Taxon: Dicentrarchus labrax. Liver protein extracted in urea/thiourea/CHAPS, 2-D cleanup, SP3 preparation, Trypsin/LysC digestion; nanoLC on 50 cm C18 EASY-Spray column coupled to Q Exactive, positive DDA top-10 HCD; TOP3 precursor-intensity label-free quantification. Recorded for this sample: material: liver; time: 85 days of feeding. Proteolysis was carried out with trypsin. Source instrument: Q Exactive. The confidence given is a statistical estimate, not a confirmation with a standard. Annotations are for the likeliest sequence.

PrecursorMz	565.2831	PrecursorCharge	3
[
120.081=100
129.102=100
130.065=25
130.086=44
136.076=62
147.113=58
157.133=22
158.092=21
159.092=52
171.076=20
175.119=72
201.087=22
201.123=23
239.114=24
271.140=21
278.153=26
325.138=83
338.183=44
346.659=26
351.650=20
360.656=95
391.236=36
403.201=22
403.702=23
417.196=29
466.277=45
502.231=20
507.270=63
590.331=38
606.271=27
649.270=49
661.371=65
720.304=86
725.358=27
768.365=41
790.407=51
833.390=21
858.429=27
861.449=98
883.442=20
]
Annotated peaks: 129.102 y1-18 | 130.086 y1-17 | 147.113 y1 | 201.087 int. AE | 239.114 int. HT | 271.140 int. AAQ | 278.153 y2 | 325.138 b6^2+ | 351.650 b7-18^2+ | 360.656 b7^2+ | 391.236 y3 | 417.196 b8^2+ | 590.331 y5 | 649.270 b6 | 661.371 y6 | 720.304 b7 | 790.407 y7 | 833.390 b8 | 861.449 y8
Sequence: ASHTHDAIAEAAQLMK - confident, 99%
Formula: C71H116N22O24S; Calculated monoisotopic mass: 1692.8254 Da; Error: +1.2 ppm; Explained intensity: 55%; Cleavages seen: 9 of 15; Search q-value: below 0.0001; Protein: Talin 2a (tln2a, A0A8C4IQ23); Location: 1810-1825; Organism: Dicentrarchus labrax; Residues the ladder does not order: A1-D6, A12-Q13